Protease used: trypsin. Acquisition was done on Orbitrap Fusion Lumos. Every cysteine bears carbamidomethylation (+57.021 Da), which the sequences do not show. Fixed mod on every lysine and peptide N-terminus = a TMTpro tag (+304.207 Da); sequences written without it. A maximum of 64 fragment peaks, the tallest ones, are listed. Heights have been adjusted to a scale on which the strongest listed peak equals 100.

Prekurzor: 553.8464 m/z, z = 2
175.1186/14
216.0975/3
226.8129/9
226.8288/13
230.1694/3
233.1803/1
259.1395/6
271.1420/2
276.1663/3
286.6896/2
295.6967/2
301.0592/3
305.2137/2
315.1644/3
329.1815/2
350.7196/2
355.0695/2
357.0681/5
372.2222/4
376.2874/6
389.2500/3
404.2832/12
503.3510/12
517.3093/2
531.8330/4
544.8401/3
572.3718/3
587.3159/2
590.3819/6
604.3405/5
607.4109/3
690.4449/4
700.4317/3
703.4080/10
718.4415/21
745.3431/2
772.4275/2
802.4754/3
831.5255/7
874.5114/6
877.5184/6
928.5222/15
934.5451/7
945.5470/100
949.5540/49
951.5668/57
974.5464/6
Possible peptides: {"VVSQITR": "firm"}
Monoisotopic mass: 1105.6780 Da
Explained intensity: 30%
Cleavages seen: 6 of 6
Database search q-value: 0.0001
Ions assigned: 718.4415 is b4, 175.1186 is y1, 404.2832 is b1, 503.3510 is b2, 703.4080 is y6, 831.5255 is b5, 376.2874 is a1, 590.3819 is b3, 259.1395 is y2-NH3, 604.3405 is y5, 690.4449 is a4, 372.2222 is y3-NH3, 544.8401 is prec-H2O++, 700.4317 is b4-H2O, 315.1644 is int. VSQ, 276.1663 is y2, 389.2500 is y3, 572.3718 is b3-H2O, 517.3093 is y4, 305.2137 is intact tag, 587.3159 is y5-NH3, 329.1815 is int. SQI